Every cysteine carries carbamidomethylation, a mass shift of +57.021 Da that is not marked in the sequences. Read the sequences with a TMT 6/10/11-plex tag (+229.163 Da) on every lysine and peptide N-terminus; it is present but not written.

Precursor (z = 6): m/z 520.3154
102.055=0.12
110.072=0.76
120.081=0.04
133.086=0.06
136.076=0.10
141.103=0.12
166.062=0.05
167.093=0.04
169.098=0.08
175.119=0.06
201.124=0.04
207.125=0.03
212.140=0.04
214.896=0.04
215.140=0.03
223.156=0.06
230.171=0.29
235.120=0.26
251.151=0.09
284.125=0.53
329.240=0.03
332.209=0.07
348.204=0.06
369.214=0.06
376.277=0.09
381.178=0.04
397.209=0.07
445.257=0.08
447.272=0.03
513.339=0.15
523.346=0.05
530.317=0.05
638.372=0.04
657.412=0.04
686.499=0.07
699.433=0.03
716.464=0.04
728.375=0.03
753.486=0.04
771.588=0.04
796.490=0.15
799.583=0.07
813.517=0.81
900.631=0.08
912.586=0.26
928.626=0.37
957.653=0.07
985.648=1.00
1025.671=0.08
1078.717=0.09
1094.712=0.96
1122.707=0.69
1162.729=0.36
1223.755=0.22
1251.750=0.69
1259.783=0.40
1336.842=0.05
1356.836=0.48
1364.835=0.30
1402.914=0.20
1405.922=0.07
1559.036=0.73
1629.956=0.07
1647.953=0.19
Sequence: VKLEGHELPADLPPHLVPPSKR, 99%
Modified residues: only the fixed ones | Mass error: +0.3 ppm | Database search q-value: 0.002 | Protein: EH domain-containing protein 1 (EHD1, Q9H4M9) | Protein positions: 510-531 | Measured neutral mass: 3115.849 Da | Order not fixed by the main ion series: P9-D11, P19-K21
Ion assignments:
- imm(E), 102.055
- imm(H), 110.072
- int PA-CO, 141.103
- int PA, 169.098
- y1+, 175.119
- int PH-CO, 207.125
- int HL-CO, 223.156
- tag ion, 230.171
- int PH, 235.120
- int HL, 251.151
- int PAD, 284.125
- b1+, 329.240
- int PHL, 348.204
- int LPAD, 397.209
- int LPPH, 445.257
- int PHLV, 447.272
- y7++, 513.339
- int KLEG, 657.412
- b2+, 686.499
- y4-NH3+, 699.433
- y4+, 716.464
- a3+, 771.588
- y5-NH3+, 796.490
- b3+, 799.583
- y5+, 813.517
- a4+, 900.631
- y6+, 912.586
- b4+, 928.626
- a5+, 957.653
- b5+, 985.648
- y7+, 1025.671
- a6+, 1094.712
- b6+, 1122.707
- y8+, 1162.729
- a7+, 1223.755
- b7+, 1251.750
- y9+, 1259.783
- a8+, 1336.842
- y10+, 1356.836
- b8+, 1364.835
- b11-H2O+, 1629.956
- b11+, 1647.953

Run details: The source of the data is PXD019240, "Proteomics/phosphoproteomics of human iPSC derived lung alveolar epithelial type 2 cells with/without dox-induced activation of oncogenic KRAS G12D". This sample is of Homo sapiens origin. Sample details: strain: iPSC line with NKX2-1 GFP and SFTPC tdTomato reporters; material: iPSC-derived alveolar epithelial type 2 cells; genotype: doxycycline-inducible KRAS G12D in AAVS1; extract: whole proteome; tmt mix: doxycycline vs vehicle. The digest was prepared with trypsin. Spectra were acquired on Q Exactive HF-X. Where isotope peaks gave a fragment's charge, it was converted to its singly charged m/z.